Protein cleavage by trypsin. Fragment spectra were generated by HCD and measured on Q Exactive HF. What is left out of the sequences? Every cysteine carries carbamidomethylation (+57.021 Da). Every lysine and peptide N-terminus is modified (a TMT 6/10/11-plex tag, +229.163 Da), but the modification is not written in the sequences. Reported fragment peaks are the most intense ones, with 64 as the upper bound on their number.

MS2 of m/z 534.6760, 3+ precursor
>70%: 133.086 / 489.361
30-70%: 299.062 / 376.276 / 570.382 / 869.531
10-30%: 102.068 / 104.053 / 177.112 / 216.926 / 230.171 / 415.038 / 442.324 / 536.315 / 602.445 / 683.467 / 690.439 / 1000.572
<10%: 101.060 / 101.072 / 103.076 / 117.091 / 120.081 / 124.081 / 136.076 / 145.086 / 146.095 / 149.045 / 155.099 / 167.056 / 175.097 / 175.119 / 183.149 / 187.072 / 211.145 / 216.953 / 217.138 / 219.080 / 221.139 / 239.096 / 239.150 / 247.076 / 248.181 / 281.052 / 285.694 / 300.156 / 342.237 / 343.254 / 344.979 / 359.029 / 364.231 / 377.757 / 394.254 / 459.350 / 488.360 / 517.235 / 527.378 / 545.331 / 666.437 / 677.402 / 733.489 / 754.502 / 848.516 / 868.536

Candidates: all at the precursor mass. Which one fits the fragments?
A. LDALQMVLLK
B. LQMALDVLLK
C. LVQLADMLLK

The peptide is LVQLADMLLK (C). The matched b and y ions number 5 for A, 5 for B and 12 for C.

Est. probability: 99%
Annotated peaks:
376.276: y1
489.361: y2
602.445: y3
733.489: y4
848.516: y5
343.254: b1
442.324: b2
570.382: b3
683.467: b4
754.502: b5
869.531: b6
1000.572: b7
666.437: b4-17
187.072: internal AD
219.080: internal DM-28
247.076: internal DM
300.156: internal LAD
101.072: imm Q
104.053: imm M
230.171: tag ion